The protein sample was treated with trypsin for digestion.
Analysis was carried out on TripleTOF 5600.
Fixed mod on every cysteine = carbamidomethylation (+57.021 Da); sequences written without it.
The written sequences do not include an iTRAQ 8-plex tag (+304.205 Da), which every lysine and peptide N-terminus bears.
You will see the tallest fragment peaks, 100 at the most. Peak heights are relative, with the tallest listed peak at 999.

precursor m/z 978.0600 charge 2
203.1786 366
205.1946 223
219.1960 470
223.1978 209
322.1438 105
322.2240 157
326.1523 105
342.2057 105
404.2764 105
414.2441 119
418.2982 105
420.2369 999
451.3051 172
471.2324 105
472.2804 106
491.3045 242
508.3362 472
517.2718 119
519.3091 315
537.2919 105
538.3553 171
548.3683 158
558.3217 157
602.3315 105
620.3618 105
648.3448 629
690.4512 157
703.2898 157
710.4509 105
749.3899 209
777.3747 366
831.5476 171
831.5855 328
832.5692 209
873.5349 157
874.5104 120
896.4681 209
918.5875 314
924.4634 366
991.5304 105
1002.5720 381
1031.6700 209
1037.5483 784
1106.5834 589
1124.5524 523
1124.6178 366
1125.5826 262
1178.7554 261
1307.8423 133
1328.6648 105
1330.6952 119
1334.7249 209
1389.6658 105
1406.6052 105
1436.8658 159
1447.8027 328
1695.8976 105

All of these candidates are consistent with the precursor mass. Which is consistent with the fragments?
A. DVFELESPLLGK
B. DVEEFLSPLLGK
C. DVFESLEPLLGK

The answer is B.

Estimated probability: 99%
Peak labels: 420.2369 b_1+, 1037.5483 b_6+, 648.3448 b_3+, 1106.5834 b_7-H2O+, 508.3362 y_2+, 924.4634 b_5+, 1447.8027 b_10+, 519.3091 b_2+, 918.5875 y_6+, 1178.7554 y_8+, 491.3045 a_2+, 896.4681 a_5+, 1031.6700 y_7+, 1334.7249 b_9+, 831.5476 y_5+, 620.3618 a_3+